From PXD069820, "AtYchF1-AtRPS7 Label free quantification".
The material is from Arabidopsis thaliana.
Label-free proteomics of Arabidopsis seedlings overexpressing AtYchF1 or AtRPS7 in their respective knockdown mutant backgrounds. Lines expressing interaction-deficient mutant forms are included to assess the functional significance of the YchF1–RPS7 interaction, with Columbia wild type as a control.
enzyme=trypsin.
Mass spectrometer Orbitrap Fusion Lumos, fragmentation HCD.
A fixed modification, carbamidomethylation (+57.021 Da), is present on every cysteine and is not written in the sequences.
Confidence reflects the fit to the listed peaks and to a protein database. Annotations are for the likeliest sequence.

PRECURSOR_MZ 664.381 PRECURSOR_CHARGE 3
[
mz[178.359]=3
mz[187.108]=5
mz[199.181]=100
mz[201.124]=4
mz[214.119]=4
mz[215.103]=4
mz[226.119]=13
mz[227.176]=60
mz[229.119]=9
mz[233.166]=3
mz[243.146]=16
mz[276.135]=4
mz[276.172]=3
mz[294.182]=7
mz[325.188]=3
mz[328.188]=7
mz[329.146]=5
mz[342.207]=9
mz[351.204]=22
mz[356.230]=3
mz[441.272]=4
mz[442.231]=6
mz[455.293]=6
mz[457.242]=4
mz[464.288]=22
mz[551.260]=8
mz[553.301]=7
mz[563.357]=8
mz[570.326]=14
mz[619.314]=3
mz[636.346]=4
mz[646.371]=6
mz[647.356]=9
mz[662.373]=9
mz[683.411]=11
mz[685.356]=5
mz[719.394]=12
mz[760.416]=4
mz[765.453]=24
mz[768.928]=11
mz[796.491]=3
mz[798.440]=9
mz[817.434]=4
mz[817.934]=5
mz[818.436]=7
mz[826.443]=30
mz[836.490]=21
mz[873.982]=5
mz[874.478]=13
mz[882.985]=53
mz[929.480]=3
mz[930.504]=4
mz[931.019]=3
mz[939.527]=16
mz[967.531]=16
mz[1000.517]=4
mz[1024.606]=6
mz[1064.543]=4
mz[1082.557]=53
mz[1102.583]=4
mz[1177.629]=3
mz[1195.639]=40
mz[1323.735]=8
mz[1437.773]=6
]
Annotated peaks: 294.182 = y2+, 351.204 = y3+, 464.288 = y4+, 563.357 = y5+, 765.453 = y7+, 836.490 = y8+, 967.531 = y9+, 1082.557 = y10+, 1195.639 = y11+, 1323.735 = y12+, 662.373 = y12++, 1437.773 = y13+, 719.394 = y13++, 768.928 = y14++, 826.443 = y15++, 882.985 = y16++, 939.527 = y17++, 227.176 = b2+, 796.491 = b7+, 1024.606 = b9+, 276.172 = y2-H2O+, 1064.543 = y10-H2O+, 1177.629 = y11-H2O+, 760.416 = y14-NH3++, 817.434 = y15-H2O++, 817.934 = y15-NH3++, 873.982 = y16-H2O++, 874.478 = y16-NH3++, 931.019 = y17-NH3++, 199.181 = a2+, 187.108 = int. DV-CO, 201.124 = int. TV, 214.119 = int. VN, 215.103 = int. DV, 229.119 = int. ID, 243.146 = int. NK, 328.188 = int. IDV, 329.146 = int. DVN, 356.230 = int. NKI, 441.272 = int. LIDV, 442.231 = int. IDVN, 457.242 = int. DVNK, 818.436 = y15-NH3++ 13C
Likeliest peptide: ILIDVNKIDMATTVLGFK (prob. 99%)
Cleavages seen: 15 of 17
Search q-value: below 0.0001
Neutral mass: 1990.121 Da
Stretches of unproven order: F17-K18